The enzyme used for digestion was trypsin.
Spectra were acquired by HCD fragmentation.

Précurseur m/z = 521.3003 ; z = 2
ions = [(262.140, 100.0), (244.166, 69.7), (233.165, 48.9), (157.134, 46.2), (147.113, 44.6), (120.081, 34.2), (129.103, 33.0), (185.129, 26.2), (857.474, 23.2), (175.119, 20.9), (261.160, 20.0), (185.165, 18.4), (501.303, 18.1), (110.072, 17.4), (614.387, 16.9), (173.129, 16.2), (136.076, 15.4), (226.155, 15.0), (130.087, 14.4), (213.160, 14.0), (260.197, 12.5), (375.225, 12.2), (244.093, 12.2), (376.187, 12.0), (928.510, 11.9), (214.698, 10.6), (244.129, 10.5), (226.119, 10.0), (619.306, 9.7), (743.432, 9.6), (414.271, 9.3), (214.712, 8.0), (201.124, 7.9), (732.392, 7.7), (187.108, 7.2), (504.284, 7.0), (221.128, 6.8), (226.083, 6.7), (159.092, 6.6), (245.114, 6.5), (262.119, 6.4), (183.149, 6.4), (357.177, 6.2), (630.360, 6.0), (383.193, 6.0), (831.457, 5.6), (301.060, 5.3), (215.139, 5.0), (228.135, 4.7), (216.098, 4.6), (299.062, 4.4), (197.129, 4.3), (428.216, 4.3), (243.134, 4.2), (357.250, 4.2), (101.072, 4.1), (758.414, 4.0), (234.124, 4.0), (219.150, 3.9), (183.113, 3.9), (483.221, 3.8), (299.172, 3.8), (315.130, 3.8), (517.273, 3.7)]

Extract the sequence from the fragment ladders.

The precursor's neutral mass is 1040.586 Da, given m/z 521.3003 and charge 2+.

For the y series, read from the C-terminus and start from water plus a proton (19.018):
y1 147.113: +128.095 = K
y2 244.166: +97.053 = P
y3 357.250: +113.084 = L/I
y4 414.271: +57.021 = G
y5 501.303: +87.032 = S
y6 614.387: +113.084 = L/I
y7 743.432: +129.045 = E
y8 857.474: +114.042 = N
y9 928.510: +71.036 = A
Subtract the last y ion from the whole peptide (MH+): 113.08 = L/I

The b ladder begins at 1.007 (a proton) and is read from the N-terminus:
b2 185.129: +184.122 = perhaps A + L/I (order unknown)
b3 299.172: +114.043 = N
b4 428.216: +129.044 = E

Result: LANELSGLPK, 1040.587 Da (calculated). The masses do not tell L from I, so that choice is not read from the ladders.

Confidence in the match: 99%
Fragment ions:
147.113,y1
244.166,y2
357.250,y3
414.271,y4
501.303,y5
614.387,y6
743.432,y7
857.474,y8
928.510,y9
185.129,b2
299.172,b3
428.216,b4
129.103,y1-H2O
130.087,y1-NH3
226.155,y2-H2O
157.134,a2
315.130,int ANE
357.177,int NEL